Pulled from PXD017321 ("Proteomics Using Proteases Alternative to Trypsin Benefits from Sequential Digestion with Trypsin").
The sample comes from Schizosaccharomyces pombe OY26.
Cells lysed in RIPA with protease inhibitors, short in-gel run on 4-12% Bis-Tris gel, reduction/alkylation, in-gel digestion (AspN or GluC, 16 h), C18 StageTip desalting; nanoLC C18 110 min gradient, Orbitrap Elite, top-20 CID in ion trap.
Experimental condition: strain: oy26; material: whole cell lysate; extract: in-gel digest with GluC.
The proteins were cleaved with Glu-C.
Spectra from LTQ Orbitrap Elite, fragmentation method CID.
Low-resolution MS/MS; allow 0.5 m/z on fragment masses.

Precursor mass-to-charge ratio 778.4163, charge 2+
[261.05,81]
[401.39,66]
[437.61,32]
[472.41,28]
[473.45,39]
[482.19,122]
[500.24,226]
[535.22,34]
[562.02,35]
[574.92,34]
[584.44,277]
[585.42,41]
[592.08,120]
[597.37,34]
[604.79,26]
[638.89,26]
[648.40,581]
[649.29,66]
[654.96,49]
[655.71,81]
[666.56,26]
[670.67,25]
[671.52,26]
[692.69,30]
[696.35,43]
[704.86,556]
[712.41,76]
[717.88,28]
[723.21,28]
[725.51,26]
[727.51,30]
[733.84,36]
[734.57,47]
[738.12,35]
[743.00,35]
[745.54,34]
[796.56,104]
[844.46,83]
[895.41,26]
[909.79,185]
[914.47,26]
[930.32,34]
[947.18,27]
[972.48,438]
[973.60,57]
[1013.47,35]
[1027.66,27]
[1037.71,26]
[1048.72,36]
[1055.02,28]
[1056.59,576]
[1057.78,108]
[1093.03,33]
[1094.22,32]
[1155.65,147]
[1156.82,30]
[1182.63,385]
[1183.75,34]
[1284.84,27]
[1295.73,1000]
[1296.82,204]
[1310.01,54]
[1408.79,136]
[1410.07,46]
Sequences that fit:
1. TLGEVPDPYPLLIE (99%)
Mods: none
Share of listed intensity explained: 59%
Backbone bonds with an ion: 9 of 13
Source protein: Protein CASP (coy1, O59795)
Neutral mass: 1554.818 Da
Peak assignments: 1295.73 b(12) | 1056.59 y(9) | 972.48 b(9) | 1182.63 b(11) | 584.44 y(5) | 500.24 b(5) | 1296.82 b(12) 13C | 1155.65 y(10) | 1408.79 b(13) | 482.19 b(5)-18 | 1057.78 y(9) 13C | 844.46 y(7) | 261.05 y(2) | 712.41 b(7) | 973.60 b(9) 13C | 585.42 y(5) 13C | 1183.75 b(11) 13C | 597.37 b(6) | 1156.82 y(10) 13C | 472.41 a(5) | 1284.84 y(11)